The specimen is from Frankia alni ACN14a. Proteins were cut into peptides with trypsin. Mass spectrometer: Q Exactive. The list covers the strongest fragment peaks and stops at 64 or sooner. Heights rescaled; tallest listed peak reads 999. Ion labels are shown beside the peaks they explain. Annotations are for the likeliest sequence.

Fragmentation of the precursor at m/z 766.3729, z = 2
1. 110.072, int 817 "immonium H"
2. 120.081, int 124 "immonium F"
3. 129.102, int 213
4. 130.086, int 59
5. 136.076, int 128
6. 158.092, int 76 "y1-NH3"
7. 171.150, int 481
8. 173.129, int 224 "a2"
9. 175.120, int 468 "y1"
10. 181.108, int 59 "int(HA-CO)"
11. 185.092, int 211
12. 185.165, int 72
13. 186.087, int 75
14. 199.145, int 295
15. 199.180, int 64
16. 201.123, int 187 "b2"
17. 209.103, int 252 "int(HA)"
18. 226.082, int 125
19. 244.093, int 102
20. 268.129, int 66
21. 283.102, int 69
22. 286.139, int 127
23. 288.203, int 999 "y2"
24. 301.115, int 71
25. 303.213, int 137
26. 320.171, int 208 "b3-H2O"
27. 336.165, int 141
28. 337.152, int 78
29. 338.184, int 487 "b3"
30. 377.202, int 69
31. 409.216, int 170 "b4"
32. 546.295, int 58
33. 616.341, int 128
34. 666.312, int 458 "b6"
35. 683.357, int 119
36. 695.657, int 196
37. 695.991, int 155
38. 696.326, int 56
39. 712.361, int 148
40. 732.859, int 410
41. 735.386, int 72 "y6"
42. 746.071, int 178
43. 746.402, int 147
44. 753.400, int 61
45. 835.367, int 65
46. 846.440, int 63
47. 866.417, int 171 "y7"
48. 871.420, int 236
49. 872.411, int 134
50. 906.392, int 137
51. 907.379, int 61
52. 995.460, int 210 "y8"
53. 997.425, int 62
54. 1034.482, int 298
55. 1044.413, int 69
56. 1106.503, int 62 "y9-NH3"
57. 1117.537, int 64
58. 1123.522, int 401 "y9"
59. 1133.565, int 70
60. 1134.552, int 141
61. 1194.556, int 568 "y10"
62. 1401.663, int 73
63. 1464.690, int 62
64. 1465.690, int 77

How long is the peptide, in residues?
Length: 13 residues.

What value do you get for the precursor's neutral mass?
1530.731 Da, which is the difference m/z − 1.00728 multiplied by 2.

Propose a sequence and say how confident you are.
SLHAQEMAFNDIR (0.99)

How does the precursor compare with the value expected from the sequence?
A theoretical m/z of 766.3697 puts the error at +4.1 ppm.

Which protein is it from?
Fused isobutyryl-CoA mutase (mcm, Q0RDH2), residues 910 to 922.

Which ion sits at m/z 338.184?
At m/z 338.184: b3, corresponding to the first 3 residues (SLH), charge 1+.